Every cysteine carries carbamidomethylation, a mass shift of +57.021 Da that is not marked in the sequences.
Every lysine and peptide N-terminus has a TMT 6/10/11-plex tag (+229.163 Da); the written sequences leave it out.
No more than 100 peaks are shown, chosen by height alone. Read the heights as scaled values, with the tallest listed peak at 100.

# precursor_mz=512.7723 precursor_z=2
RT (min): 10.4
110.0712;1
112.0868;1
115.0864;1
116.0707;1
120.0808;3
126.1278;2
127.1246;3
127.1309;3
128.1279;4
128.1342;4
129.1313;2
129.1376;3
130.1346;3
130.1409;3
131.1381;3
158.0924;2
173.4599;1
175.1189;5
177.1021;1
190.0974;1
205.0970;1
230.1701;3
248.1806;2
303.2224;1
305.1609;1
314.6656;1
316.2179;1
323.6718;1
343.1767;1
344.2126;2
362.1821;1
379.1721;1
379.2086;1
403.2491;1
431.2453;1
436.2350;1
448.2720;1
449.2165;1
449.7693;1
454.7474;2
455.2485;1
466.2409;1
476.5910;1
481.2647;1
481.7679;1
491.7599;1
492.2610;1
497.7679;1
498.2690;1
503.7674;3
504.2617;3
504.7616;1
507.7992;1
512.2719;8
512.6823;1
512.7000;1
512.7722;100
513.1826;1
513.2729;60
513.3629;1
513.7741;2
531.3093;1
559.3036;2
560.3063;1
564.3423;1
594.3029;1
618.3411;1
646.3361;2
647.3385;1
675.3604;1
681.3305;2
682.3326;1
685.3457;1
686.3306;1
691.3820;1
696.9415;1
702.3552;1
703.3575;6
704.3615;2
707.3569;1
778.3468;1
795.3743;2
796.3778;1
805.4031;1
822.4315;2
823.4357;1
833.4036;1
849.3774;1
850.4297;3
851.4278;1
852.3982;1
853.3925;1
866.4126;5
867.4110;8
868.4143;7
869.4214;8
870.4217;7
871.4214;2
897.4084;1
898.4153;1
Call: NSQSGFR (0.99)
Mods: only the fixed ones; Formula: C40[13C]4H70N13[15N]O14; Error: -0.0 ppm; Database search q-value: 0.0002; Source protein: 85/88 kDa calcium-independent phospholipase A2 (PLA2G6, O60733); Neutral mass: 1023.530 Da; Residues whose order the peaks leave open: none
Fragment ions:
ion	m/z
immonium R-NH3	112.0868
immonium F	120.0808
tag reporter	126.1278
tag reporter	127.1246
tag reporter	127.1309
tag reporter	128.1279
tag reporter	128.1342
tag reporter	129.1313
tag reporter	129.1376
tag reporter	130.1346
tag reporter	130.1409
tag reporter	131.1381
y1-NH3	158.0924
y1	175.1189
int. GF-CO	177.1021
int. GF	205.0970
cleaved tag	230.1701
y2-NH3	305.1609
a1	316.2179
b1	344.2126
y3-NH3	362.1821
y3	379.2086
a2	403.2491
b2	431.2453
y4-NH3	449.2165
y4	466.2409
parent-H2O 2+	503.7674
parent-NH3 2+	504.2617
parent-NH3 2+ 13C	504.7616
parent 2+	512.7722
parent 2+ 13C	513.2729
parent 2+ 13C2	513.7741
a3	531.3093
b3	559.3036
b3 13C	560.3063
y5	594.3029
a4	618.3411
b4	646.3361
b4 13C	647.3385
a5	675.3604
y6	681.3305
y6 13C	682.3326
b5-H2O	685.3457
b5-NH3	686.3306
b5	703.3575
b5 13C	704.3615
a6	822.4315
a6 13C	823.4357
b6-NH3	833.4036
b6	850.4297
b6 13C	851.4278

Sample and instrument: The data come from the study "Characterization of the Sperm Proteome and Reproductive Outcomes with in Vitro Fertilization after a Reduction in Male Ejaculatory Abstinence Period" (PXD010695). Sample origin: Homo sapiens. Protein cleavage by trypsin. These are HCD spectra acquired on Orbitrap Fusion.